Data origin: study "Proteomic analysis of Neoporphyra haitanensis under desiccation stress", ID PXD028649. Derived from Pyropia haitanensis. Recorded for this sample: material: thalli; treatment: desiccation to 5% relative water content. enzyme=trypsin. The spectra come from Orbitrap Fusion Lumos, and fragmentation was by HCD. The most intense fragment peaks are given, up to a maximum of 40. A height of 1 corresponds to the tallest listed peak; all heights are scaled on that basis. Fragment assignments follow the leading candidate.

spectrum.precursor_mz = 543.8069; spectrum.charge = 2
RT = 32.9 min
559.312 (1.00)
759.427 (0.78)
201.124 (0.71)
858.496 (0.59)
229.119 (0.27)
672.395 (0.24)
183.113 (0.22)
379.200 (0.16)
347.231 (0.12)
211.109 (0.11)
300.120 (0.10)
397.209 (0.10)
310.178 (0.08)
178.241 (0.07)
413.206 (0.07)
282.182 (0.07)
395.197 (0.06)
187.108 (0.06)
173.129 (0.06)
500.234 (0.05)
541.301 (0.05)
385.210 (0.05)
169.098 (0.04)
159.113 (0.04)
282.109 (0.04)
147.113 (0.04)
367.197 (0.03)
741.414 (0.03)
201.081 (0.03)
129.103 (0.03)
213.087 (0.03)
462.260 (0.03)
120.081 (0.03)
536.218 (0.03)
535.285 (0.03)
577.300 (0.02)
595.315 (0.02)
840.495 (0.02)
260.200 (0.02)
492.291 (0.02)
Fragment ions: 147.113 is y1 | 260.200 is y2 | 347.231 is y3 | 462.260 is y4 | 559.312 is y5 | 672.395 is y6 | 759.427 is y7 | 858.496 is y8 | 229.119 is b2 | 129.103 is y1-H2O | 541.301 is y5-H2O | 741.414 is y7-H2O | 211.109 is b2-H2O | 310.178 is b3-H2O | 397.209 is b4-H2O | 201.124 is a2 | 159.113 is internal VS-CO | 169.098 is internal VS-H2O | 187.108 is internal VS | 213.087 is internal PD | 282.109 is internal PDS-H2O | 300.120 is internal PDS | 413.206 is internal SLPD
Candidate: EVVSLPDSIK
Assignment confidence: 99%
Other contenders: none
PTMs: none | Theoretical neutral mass: 1085.5968 Da | Backbone bonds with an ion: 8 of 9 | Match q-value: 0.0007 | Neutral mass: 1085.599 Da | Residues the ladder does not order: E1-V2